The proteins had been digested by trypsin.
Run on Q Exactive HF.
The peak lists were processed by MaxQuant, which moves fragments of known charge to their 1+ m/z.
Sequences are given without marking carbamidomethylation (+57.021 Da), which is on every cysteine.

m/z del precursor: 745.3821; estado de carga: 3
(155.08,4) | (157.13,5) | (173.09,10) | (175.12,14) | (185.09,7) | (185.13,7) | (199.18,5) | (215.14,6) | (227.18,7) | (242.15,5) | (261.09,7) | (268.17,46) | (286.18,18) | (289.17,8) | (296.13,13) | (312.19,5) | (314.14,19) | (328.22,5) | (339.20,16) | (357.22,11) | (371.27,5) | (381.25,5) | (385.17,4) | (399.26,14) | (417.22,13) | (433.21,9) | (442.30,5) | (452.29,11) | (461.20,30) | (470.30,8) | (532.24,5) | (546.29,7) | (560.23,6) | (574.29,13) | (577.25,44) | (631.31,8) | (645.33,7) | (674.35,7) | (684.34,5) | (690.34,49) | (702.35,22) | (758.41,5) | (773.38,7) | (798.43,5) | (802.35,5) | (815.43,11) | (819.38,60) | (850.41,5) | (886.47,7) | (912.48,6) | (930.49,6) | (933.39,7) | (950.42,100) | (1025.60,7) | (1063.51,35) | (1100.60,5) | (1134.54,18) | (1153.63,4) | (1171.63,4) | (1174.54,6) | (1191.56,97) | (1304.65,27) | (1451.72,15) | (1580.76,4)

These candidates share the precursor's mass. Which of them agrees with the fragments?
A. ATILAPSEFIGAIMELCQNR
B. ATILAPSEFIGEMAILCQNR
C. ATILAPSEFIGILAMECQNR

Final answer: A, ATILAPSEFIGAIMELCQNR.

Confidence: firm
Annotation:
155.08 b2-18
157.13 internal-LA-28
173.09 b2
175.12 y1
185.09 internal-PS
185.13 internal-LA
199.18 internal-IL-28
215.14 internal-TI
227.18 internal-IL
242.15 internal-IGA
261.09 internal-ME
268.17 b3-18
286.18 b3
289.17 y2
296.13 internal-PSE-18
314.14 internal-PSE
328.22 internal-TIL
371.27 a4
381.25 b4-18
385.17 internal-APSE
399.26 b4
417.22 y3
442.30 a5
452.29 b5-18
461.20 internal-PSEF
470.30 b5
560.23 y4-17
574.29 internal-PSEFI
577.25 y4
631.31 internal-PSEFIG
690.34 y5
802.35 y6-17
819.38 y6
912.48 b9-18
930.49 b9
933.39 y7-17
950.42 y7
1063.51 y8
1100.60 b11
1134.54 y9
1153.63 b12-18
1171.63 b12
1174.54 y10-17
1191.56 y10
1304.65 y11
1451.72 y12
1580.76 y13